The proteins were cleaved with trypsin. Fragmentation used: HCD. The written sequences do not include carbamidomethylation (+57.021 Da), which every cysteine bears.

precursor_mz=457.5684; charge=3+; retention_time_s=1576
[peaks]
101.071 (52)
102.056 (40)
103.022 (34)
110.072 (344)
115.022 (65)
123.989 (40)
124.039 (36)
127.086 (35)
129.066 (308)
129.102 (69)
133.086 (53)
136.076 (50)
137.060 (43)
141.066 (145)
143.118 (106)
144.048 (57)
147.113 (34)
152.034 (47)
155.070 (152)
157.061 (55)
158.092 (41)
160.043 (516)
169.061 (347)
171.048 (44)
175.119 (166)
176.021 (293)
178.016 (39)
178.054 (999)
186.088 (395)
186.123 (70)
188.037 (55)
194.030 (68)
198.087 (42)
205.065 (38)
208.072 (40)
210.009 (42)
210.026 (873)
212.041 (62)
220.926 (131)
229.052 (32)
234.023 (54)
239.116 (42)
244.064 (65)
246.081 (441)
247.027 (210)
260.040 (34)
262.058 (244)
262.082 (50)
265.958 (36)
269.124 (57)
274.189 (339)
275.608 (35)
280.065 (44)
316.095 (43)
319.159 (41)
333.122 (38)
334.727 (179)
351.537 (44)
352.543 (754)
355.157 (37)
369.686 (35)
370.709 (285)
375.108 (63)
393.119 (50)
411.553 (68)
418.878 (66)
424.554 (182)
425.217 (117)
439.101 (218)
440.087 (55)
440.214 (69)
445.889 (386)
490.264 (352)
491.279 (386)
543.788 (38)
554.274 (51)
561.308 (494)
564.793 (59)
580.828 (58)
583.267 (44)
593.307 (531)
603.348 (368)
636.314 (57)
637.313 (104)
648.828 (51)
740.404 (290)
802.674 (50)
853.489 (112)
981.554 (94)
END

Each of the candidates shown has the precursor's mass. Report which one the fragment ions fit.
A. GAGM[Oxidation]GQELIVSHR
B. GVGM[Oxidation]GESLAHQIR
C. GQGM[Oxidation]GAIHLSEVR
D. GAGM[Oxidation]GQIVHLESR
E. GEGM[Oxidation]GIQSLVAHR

Answer: C
b and y ions matched: 8 for A, 1 for B, 12 for C, 10 for D and 1 for E.

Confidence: 99%
Annotation:
| m/z | ion |
|---|---|
| 101.071 | immonium Q |
| 102.056 | immonium E |
| 110.072 | immonium H |
| 158.092 | a(2) |
| 169.061 | b(2)-NH3 |
| 175.119 | y(1) |
| 186.088 | b(2) |
| 274.189 | y(2) |
| 333.122 | int QGM[Oxidation] |
| 370.709 | y(6)(2+) |
| 490.264 | y(4) |
| 491.279 | y(9)(2+) |
| 561.308 | y(11)-CH4SO(2+) |
| 564.793 | y(10)(2+) |
| 593.307 | y(11)(2+) |
| 603.348 | y(5) |
| 648.828 | y(12)-NH3(2+) |
| 740.404 | y(6) |
| 853.489 | y(7) |
| 981.554 | y(9) |